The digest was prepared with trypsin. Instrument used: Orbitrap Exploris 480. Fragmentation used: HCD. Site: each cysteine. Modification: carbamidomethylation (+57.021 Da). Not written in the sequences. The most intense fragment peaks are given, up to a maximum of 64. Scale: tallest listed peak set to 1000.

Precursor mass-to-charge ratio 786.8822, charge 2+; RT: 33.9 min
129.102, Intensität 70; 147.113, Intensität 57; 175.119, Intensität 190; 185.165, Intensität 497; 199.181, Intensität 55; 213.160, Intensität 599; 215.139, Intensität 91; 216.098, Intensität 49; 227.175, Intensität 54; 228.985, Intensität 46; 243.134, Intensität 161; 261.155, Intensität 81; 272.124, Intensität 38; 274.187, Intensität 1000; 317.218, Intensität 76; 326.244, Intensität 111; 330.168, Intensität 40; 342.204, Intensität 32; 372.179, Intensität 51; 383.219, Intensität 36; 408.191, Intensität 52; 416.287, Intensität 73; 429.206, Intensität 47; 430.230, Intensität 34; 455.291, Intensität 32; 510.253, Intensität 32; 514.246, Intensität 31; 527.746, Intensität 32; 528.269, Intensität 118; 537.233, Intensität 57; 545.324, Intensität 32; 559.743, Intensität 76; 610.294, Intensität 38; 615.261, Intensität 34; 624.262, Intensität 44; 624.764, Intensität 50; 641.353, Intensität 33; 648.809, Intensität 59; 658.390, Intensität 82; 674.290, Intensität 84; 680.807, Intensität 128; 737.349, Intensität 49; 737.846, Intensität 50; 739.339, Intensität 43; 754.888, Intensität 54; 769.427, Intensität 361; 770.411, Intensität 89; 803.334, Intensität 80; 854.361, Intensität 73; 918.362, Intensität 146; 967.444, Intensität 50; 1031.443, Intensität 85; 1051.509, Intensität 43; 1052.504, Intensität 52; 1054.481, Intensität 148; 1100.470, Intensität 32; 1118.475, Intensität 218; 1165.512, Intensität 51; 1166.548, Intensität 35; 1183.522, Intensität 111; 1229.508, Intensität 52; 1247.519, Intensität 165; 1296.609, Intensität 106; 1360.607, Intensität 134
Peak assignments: b2 = 213.160, a2 = 185.165, y10 = 1118.475, y11 = 1247.519, internal-LE = 243.134, y10-CH4SO = 1054.481, y8 = 918.362, y12 = 1360.607, y12^2+ = 680.807, y11-CH4SO = 1183.522, b3 = 326.244, y12-CH4SO = 1296.609, internal-LE-CO = 215.139, y9 = 1031.443, y6 = 674.290, y3 = 261.155, y7 = 803.334, y10^2+ = 559.743, y8-CH4SO = 854.361, y1-H2O = 129.102, y12-CH4SO^2+ = 648.809, y5 = 537.233, y1 = 147.113, internal-LL-CO = 199.181, internal-LL = 227.175, parent-CH4SO^2+ = 754.888, y11-H2O = 1229.508, y4 = 408.191, y13^2+ M+1 = 737.846, y9-CH4SO = 967.444, y11^2+ M+1 = 624.764, y13^2+ = 737.349, y11^2+ = 624.262, y7-CH4SO = 739.339, internal-LES = 330.168, y6-CH4SO = 610.294, y11-H2O^2+ = 615.261, y10-H2O = 1100.470, y10-CH4SO^2+ = 527.746, b4 = 455.291
Candidate: VLLESLDEHEM[+15.9949]GGK
ID confidence: very strong, 99%
Mods: oxidation on M11; Mass error: -0.2 ppm; Backbone bonds with an ion: 12 of 13; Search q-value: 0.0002; Residues the ladder does not order: none